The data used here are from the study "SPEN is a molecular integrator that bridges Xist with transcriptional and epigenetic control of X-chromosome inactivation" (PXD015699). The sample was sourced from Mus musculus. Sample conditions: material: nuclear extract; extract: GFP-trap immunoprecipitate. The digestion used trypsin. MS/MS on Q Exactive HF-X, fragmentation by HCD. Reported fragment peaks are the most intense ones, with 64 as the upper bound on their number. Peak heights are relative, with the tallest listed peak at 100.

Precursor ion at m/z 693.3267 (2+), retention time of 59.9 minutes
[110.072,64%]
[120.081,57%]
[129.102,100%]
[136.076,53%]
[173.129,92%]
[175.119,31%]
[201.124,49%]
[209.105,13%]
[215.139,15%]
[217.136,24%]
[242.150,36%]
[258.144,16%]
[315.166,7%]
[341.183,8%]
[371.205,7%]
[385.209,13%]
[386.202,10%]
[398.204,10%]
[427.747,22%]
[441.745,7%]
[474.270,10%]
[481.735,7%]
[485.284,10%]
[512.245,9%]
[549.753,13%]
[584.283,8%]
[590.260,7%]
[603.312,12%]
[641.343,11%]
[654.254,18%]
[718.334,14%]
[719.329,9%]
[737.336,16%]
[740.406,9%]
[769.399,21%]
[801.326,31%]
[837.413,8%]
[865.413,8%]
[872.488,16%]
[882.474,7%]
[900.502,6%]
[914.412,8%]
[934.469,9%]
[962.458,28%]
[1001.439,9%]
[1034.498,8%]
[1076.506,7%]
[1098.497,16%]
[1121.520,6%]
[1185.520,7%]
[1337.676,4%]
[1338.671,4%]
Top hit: SISPSIFGGMDM[+15.9949]K, moderate, 65%; or SISPSIFGGM[+15.9949]DMK, very weak, 35%
Protein's organism: Mus musculus
Annotation, taking the likeliest candidate: 129.10 [y1-H2O]; 173.13 [a2]; 120.08 [imm F]; 201.12 [b2]; 801.33 [y7]; 654.25 [y6]; 1098.50 [y10]; 385.21 [b4]; 549.75 [y10++]; 1001.44 [y9]; 914.41 [y8]; 1034.50 [y10-CH4SO]; 1185.52 [y11]; 590.26 [y6-CH4SO]
Probably co-isolated: LQFKDHIVLTVGPDKNPFDEAQQK, charge 4, m/z 692.62; its peaks: 242.15 [b2]; 474.27 [y4]; 603.31 [y5]; 718.33 [y6]; 769.40 [b6]; 962.46 [y8]; 1076.51 [y9]